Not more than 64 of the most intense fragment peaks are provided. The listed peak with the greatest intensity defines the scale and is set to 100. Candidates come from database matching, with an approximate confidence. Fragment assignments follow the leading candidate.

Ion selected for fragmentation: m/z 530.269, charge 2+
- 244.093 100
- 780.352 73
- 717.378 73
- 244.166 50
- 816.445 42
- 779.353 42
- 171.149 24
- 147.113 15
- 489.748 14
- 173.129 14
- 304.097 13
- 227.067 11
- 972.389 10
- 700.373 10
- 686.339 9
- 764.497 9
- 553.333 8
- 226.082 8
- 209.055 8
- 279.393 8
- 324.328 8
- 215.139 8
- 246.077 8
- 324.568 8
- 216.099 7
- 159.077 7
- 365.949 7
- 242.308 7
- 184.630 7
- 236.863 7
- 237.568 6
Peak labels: [(147.113, "y_1"), (244.166, "y_2"), (717.378, "y_7"), (816.445, "y_8"), (244.093, "b_2"), (226.082, "b_2-H2O"), (227.067, "b_2-NH3"), (216.099, "a_2")]
Peptide matches: {"DQVTTEAAPK": "good"}
Calculated monoisotopic mass: 1058.5244 Da; Share of listed intensity explained: 49%; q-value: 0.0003; From protein: Neuron navigator 3 (Nav3, Q80TN7); Position in protein: 489-498; Species: Mus musculus; Neutral mass: 1058.523 Da

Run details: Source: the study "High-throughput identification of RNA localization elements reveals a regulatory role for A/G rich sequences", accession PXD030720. Sample origin: Mus musculus. Sample details: material: RNA pull-down eluate from differentiated neuronal cell lysate; extract: desthiobiotinylated RNA affinity purification. Peptides were produced with trypsin as the protease. Tandem mass spectra were obtained on Q Exactive HF. Fragment peaks have been charge-reduced to 1+ wherever their charge could be determined.